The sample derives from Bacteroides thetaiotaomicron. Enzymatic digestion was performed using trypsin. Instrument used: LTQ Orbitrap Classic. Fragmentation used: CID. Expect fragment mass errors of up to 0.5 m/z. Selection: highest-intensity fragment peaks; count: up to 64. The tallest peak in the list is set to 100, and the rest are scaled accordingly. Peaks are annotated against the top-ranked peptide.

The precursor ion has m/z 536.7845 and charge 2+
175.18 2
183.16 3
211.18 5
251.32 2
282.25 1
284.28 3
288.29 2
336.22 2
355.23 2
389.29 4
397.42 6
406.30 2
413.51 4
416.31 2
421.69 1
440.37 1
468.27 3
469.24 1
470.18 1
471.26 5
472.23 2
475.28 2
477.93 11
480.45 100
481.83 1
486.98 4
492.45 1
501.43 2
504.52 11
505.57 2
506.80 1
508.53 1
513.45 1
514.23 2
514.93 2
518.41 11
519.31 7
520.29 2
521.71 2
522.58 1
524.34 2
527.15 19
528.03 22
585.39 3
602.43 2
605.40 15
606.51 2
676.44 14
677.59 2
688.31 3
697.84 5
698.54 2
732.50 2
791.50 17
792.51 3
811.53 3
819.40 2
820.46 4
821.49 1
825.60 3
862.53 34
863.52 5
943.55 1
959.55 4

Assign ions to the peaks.
175.18 y1 | 183.16 a2 | 211.18 b2 | 288.29 y2 | 389.29 y3 | 397.42 b4 | 468.27 b5 | 480.45 y9^2 | 518.41 y4 | 528.03 parent-18^2 | 605.40 y5 | 606.51 y5+i | 676.44 y6 | 677.59 y6+i | 791.50 y7 | 792.51 y7+i | 862.53 y8 | 863.52 y8+i | 959.55 y9

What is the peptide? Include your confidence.
LPADASETLR
Match probability: 0.99

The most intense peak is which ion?
The ion at m/z 480.45 is y9^2, corresponding to the last 9 residues (PADASETLR), charge 2+.

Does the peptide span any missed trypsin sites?
No missed cleavages.

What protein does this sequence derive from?
Threonyl/alanyl tRNA synthetase SAD domain-containing protein (KQP74_10445, A0AB38UJ35), residues 103 to 112; number of other genes with the same peptide: 6.